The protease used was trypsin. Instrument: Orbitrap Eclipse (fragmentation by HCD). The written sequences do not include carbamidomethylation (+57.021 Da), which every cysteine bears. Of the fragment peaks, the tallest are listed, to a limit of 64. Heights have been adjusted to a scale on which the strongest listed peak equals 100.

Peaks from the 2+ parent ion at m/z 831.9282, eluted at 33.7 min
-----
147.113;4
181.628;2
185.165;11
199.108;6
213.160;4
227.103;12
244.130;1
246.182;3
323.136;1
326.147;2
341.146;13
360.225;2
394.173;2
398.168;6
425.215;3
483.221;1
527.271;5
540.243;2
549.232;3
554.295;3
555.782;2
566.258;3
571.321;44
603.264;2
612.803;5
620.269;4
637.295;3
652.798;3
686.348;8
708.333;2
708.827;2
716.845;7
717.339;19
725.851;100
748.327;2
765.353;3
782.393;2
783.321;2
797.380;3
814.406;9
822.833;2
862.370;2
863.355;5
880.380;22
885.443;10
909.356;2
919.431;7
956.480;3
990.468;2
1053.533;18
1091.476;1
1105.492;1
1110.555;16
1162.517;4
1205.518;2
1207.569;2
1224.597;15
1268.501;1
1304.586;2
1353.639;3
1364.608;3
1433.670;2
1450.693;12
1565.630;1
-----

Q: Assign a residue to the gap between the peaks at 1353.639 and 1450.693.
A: Taking the difference yields 97.054, in agreement with proline (P), residue mass 97.053.

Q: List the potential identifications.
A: VIPENGPAAQDPNNVK
Match probability: 0.99

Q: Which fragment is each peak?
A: 147.113 -> y1; 185.165 -> a2; 199.108 -> internal PE-CO; 213.160 -> b2; 227.103 -> internal PE; 246.182 -> y2; 323.136 -> internal PEN-H2O; 326.147 -> internal PNN; 341.146 -> internal PEN; 360.225 -> y3; 398.168 -> internal PENG; 425.215 -> internal PNNV; 483.221 -> internal PAAQD; 527.271 -> y10++; 554.295 -> y5-NH3; 555.782 -> y11++; 566.258 -> internal PENGPA; 571.321 -> y5; 612.803 -> y12++; 686.348 -> y6; 716.845 -> y14-H2O++; 717.339 -> y14-NH3++; 725.851 -> y14++; 782.393 -> y15++; 797.380 -> y7-NH3; 814.406 -> y7; 885.443 -> y8; 956.480 -> y9; 1053.533 -> y10; 1110.555 -> y11; 1207.569 -> y12-NH3; 1224.597 -> y12; 1353.639 -> y13; 1433.670 -> y14-NH3; 1450.693 -> y14

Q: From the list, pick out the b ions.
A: b2.

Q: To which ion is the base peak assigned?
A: m/z 725.851: y14++, the last 14 residues (PENGPAAQDPNNVK), charge 2+.

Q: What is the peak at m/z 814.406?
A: The ion at m/z 814.406 is y7, corresponding to the last 7 residues (QDPNNVK), charge 1+.

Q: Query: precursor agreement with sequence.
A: The error is +2.7 ppm relative to the theoretical m/z of 831.9259.